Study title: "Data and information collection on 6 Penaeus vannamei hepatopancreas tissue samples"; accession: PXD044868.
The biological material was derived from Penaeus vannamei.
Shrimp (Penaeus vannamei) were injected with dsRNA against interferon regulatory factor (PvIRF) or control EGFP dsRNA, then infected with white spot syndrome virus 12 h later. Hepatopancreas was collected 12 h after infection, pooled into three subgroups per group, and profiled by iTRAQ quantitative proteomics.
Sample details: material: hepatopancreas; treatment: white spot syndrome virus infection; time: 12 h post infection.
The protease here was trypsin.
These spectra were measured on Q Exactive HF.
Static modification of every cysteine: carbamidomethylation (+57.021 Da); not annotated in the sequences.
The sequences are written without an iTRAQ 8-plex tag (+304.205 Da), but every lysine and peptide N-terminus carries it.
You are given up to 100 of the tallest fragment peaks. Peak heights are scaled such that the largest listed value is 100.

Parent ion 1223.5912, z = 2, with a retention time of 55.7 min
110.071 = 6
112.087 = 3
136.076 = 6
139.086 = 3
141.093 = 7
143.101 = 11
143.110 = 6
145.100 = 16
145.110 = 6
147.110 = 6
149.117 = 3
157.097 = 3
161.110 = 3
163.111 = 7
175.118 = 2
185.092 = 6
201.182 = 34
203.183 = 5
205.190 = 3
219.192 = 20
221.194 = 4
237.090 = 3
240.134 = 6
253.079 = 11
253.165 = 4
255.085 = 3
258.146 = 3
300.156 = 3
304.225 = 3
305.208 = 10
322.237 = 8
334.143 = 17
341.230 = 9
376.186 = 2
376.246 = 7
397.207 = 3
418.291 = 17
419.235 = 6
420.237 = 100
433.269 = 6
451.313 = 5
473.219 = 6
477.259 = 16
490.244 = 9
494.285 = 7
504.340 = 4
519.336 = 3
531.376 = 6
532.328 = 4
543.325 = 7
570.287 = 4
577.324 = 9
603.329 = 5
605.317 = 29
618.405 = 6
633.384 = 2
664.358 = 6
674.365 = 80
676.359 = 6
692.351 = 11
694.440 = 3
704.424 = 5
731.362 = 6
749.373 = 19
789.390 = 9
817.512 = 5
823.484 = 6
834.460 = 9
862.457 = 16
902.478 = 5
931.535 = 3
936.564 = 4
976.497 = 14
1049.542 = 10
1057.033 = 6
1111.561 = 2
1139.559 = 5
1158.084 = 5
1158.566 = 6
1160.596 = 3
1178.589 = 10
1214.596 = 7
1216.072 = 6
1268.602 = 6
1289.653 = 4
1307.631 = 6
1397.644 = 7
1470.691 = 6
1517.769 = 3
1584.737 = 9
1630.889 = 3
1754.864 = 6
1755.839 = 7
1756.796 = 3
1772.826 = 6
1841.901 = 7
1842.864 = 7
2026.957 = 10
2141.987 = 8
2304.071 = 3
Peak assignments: b1 at 420.237; y6 at 674.365; b3 at 605.317; b5 at 749.373; y3 at 334.143; b2 at 477.259; b6 at 862.457; b7 at 976.497; b4 at 692.351; y9 at 1049.542; y10 at 1178.589; y18 at 2026.957; internal ALR at 341.230; a3 at 577.324; a6 at 834.460; y13 at 1584.737; y7 at 789.390; y4 at 490.244; precursor-H2O++ at 1214.596; b10 at 1397.644; y11 at 1307.631; b16++ at 1057.033; imm Y at 136.076; y4-NH3 at 473.219; b9 at 1268.602; internal PS at 185.092; b13 at 1772.826; a4 at 664.358; y15 at 1754.864; y12 at 1470.691; internal SGI-H2O at 240.134; b5-H2O at 731.362; y8 at 902.478; b8 at 1139.559; y5 at 603.329; internal SGI at 258.146; imm R-NH3 at 112.087; internal LDA at 300.156; y2 at 237.090; internal PS-CO at 157.097; a8 at 1111.561; internal FLD at 376.186
Rank 1: DGQSGINYEEFLDALRPSM [0.99]
Modified residues: only the fixed ones
Bond coverage: 17 of 18
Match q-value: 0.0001
From protein: Crustacean calcium-binding protein 23 (C7M84_003730, A0A3R7QTG8)
Location: 298-316
Species: Penaeus vannamei
Precursor neutral mass: 2445.168 Da